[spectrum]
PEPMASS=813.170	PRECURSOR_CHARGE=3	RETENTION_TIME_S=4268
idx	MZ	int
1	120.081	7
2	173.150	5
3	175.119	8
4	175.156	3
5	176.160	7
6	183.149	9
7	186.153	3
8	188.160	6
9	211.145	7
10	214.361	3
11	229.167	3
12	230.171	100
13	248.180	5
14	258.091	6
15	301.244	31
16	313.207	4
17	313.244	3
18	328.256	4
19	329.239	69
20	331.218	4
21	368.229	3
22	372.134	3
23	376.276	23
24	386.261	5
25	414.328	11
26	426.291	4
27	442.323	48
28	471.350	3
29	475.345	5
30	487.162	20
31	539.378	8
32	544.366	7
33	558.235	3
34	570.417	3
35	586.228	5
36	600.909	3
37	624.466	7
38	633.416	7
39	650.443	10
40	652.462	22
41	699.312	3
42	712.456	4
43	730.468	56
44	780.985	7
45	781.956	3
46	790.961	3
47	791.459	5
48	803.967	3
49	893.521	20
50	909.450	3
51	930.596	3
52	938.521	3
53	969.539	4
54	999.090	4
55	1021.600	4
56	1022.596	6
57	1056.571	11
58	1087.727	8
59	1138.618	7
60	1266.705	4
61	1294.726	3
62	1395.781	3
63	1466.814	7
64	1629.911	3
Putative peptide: [+229.1629]-VIPLPC[+57.0215]NDVIK[+229.1629]PGTVK[+229.1629]
Chance of being right: 99%
Modifications: a TMT 6/10/11-plex tag on the N-terminus, carbamidomethylation on C6, a TMT 6/10/11-plex tag on K11 and a TMT 6/10/11-plex tag on K16
Chemical formula: C103[13C]12H196N23[15N]3O28S
Theoretical neutral mass: 2436.4747 Da
Matched intensity: 76%
Cleavages seen: 11 of 15
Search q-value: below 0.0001
Source protein: DnaJ homolog subfamily B member 5 (Dnajb5, O89114)
Position in protein: 287-302
Species: Mus musculus
Residues the ladder does not order: P5-D8, G13-T14
Assignments: 183.149 [internal IP-CO]; 211.145 [internal IP]; 230.171 [tag ion]; 258.091 [internal PC[+57.0215]]; 301.244 [a1]; 329.239 [b1]; 372.134 [internal PC[+57.0215]N]; 376.276 [y1]; 414.328 [a2]; 442.323 [b2]; 471.350 [internal IK[+229.1629]]; 475.345 [y2]; 487.162 [internal PC[+57.0215]ND]; 539.378 [b3]; 544.366 [y6++]; 570.417 [internal VIK[+229.1629]]; 586.228 [internal PC[+57.0215]NDV]; 600.909 [y7++]; 624.466 [a4]; 633.416 [y4]; 650.443 [y8++]; 652.462 [b4]; 699.312 [internal PC[+57.0215]NDVI]; 712.456 [y5-H2O]; 730.468 [y5]; 893.521 [y12++]; 1087.727 [y6]; 1138.618 [b8]

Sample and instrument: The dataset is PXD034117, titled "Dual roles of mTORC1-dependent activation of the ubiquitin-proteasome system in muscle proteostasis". Derived from Mus musculus. The sample: material: skeletal muscle. Digested with trypsin. Note that the instrument was Q Exactive HF.